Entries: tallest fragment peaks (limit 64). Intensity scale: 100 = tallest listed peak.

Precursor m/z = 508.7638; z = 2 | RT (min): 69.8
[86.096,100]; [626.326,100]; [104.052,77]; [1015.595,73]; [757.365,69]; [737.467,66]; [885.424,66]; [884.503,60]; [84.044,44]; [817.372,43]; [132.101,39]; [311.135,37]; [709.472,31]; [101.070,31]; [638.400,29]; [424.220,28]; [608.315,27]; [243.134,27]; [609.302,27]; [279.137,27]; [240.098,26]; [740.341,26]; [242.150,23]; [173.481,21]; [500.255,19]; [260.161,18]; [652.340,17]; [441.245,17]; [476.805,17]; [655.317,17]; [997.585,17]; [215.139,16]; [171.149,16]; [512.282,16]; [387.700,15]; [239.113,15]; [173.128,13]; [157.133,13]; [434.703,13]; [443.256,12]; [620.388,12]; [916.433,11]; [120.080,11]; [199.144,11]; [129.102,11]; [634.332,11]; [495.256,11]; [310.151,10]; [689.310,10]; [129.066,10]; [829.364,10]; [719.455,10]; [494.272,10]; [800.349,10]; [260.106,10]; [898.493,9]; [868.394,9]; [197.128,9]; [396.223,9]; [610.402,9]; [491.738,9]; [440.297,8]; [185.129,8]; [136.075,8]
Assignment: QQALANMQL
Posterior probability: 0.99
Share of listed intensity explained: 57%
Cleavages seen: 5 of 8
Source protein: Muscleblind-like protein 1 (MBNL1, Q9NR56)
Residues: 321-329
Protein's organism: Homo sapiens
Observed mass: 1015.513 Da
Annotation: 86.096 (immonium L/I), 626.326 (b6), 104.052 (immonium M), 757.365 (b7), 885.424 (b8), 84.044 (immonium Q-NH3), 132.101 (y1), 311.135 (b3-NH3), 101.070 (a1), 424.220 (b4-NH3), 608.315 (b6-H2O), 243.134 (y2-NH3), 609.302 (b6-NH3), 240.098 (b2-NH3), 740.341 (b7-NH3), 242.150 (y2-H2O), 500.255 (p-NH3^2), 260.161 (y2), 441.245 (b4), 512.282 (b5), 239.113 (b2-H2O), 157.133 (internal-AL-CO), 495.256 (b5-NH3), 310.151 (b3-H2O), 494.272 (b5-H2O), 260.106 (internal-MQ), 868.394 (b8-NH3), 185.129 (internal-AL)
Likely co-fragmented peptide: RLLGPTVM(+15.99)L, 2+, precursor 508.30. Ions: 279.137 (y2), 440.297 (b4), 638.400 (b6), 737.467 (b7), 884.503 (b8)

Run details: Origin (species): Homo sapiens. HLA-I complexes from SK-N-MC/HLA-A*02:01 cells were immunoprecipitated (bb7.2 then w6/32) and acid-eluted. Peptides were fractionated on monolithic C18 RP-HPLC into pools, then analysed label-free on an Orbitrap Fusion. Conditions of this sample: run type: fraction series; strain: SK-N-MC expressing HLA-A*02:01; material: cells; health: Ewing sarcoma; treatment: untreated; extract: HLA class I peptides (bb7.2 immunoprecipitation); fraction: 10. Undigested sample; no protease applied. Mass spectrometer used: Orbitrap Fusion.